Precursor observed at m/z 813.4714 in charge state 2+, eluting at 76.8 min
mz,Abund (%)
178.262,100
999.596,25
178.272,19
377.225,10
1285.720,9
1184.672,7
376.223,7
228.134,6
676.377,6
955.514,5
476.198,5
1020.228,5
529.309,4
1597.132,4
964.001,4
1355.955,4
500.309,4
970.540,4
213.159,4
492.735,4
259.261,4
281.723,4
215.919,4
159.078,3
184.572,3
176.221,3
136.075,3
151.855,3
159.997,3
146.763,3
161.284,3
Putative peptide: GGLLTNAPLLFGPTVR
Probability correct: 0.90
Chemical formula: C75H124N20O20
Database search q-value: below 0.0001
Protein: Small ribosomal subunit protein uS2m (MRPS2, A0A8I5NTG2)
Observed mass: 1624.928 Da
Residues whose order the peaks leave open: G1-L3, N6-A7, P8-L10, G12-R16
Annotation:
* 228.134 = b3
* 500.309 = y9 2+
* 529.309 = y5
* 676.377 = y6
* 999.596 = y9
* 1184.672 = y11
* 1285.720 = y12

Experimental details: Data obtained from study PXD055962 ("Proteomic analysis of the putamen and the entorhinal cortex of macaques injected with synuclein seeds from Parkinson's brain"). Recorded for this sample: organism: Papio (baboon). Peptides were generated by digestion with trypsin. Acquisition details: instrument Orbitrap Fusion Lumos, fragmentation HCD.